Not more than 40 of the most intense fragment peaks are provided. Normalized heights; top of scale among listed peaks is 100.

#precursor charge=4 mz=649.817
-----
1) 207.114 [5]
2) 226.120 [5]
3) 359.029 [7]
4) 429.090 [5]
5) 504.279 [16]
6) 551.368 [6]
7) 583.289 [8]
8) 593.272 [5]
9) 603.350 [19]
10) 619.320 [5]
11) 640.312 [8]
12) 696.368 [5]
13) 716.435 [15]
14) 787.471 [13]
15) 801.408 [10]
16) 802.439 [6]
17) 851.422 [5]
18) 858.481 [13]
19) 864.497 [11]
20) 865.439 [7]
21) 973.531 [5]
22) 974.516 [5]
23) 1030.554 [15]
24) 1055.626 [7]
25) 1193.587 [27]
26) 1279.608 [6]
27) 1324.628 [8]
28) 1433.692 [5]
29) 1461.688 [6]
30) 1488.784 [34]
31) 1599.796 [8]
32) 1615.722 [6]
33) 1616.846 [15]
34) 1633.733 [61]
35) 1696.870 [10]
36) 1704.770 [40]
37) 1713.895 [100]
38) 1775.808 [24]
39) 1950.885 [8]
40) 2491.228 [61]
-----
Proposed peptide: ERAPELM[Carbamidomethyl]IDGEMHGDAALVESIR
How sure: long shot
Alternative assignments: ERAPELMIDGEMH[Carbamidomethyl]GDAALVESIR, long shot; ERAPELMIDGEM[Carbamidomethyl]HGDAALVESIR, long shot; ERAPELMID[Carbamidomethyl]GEMHGDAALVESIR, long shot
The peaks do not settle the modification site.
Measured neutral mass: 2595.239 Da
What each peak is, taking the likeliest candidate:
504.279 y4
583.289 b5
603.350 y5
696.368 b6
716.435 y6
787.471 y7
973.531 y9
1030.554 y10

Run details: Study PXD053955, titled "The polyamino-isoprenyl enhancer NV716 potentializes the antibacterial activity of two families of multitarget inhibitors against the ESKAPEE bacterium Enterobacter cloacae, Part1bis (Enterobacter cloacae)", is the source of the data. The origin of the sample is Enterobacter cloacae. Recorded for this sample: strain: ATCC 23355; material: cell lysate; extract: streptavidin enrichment of click-labelled proteins. Peptides were generated by digestion with trypsin. Source instrument: Q Exactive Plus. Fragments with a clear isotope pattern were recalculated as singly charged ions.